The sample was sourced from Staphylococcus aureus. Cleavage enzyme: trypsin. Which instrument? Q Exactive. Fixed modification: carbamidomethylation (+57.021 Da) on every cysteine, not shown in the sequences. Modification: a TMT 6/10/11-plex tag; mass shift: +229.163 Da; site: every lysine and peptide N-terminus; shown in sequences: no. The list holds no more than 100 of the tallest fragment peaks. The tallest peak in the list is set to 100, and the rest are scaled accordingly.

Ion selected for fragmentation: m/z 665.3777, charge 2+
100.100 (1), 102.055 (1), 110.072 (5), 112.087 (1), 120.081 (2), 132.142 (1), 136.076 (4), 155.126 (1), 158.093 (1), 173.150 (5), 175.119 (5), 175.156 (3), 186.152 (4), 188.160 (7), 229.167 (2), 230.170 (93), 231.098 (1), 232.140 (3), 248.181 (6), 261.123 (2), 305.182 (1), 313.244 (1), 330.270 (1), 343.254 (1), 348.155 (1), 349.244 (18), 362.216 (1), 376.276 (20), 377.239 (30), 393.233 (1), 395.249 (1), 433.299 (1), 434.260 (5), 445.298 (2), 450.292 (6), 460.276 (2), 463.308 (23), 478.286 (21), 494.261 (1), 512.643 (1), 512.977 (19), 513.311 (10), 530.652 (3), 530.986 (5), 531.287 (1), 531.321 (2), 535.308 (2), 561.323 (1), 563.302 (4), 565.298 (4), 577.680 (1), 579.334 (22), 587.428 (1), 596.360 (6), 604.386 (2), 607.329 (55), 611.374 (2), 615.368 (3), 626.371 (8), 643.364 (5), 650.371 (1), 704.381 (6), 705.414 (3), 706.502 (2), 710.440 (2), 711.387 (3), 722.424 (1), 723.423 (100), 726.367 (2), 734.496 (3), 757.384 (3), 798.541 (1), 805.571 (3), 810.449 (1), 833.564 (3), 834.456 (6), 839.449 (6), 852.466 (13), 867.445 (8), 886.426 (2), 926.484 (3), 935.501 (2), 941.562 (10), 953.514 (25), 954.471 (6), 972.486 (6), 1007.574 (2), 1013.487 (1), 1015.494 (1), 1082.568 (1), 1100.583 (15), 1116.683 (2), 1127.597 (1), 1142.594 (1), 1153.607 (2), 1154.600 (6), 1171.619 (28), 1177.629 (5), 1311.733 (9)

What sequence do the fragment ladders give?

The precursor appears at m/z 665.3777 with charge 2+; its neutral mass is 1328.741 Da.

Stepping through the y ions from the C-terminus, beginning from water plus a proton (19.018):
y1 376.276: +357.258 = K(+229.16)
y2 463.308: +87.032 = S
y3 626.371: +163.063 = Y
y4 723.423: +97.052 = P
y5 852.466: +129.043 = E
y6 953.514: +101.048 = T
From the final y ion to the full peptide (MH+): 376.23 = F with the terminal +229.16

b ladder as read from the N-terminus, with a proton (1.007) as the base:
b1 377.239: +376.232 = F with the terminal +229.16
b2 478.286: +101.047 = T
b3 607.329: +129.043 = E
b4 704.381: +97.052 = P
b5 867.445: +163.064 = Y
b6 954.471: +87.026 = S
Remainder from the last b ion to MH+ minus water: 357.27 = K(+229.16)

Match = FTEPYSK, mass (calc.) = 1328.738 Da.

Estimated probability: 99%
Ion assignments:
mz,ion
376.276,y1
463.308,y2
626.371,y3
723.423,y4
362.216,y4^2+
852.466,y5
953.514,y6
377.239,b1
478.286,b2
607.329,b3
704.381,b4
867.445,b5
954.471,b6
445.298,y2-18
705.414,y4-18
834.456,y5-18
935.501,y6-18
460.276,b2-18
349.244,a1
450.292,a2
579.334,a3
839.449,a5
926.484,a6
231.098,TE internal
261.123,PY internal
348.155,PYS internal
102.055,imm(E)
120.081,imm(F)
136.076,imm(Y)
230.170,tag ion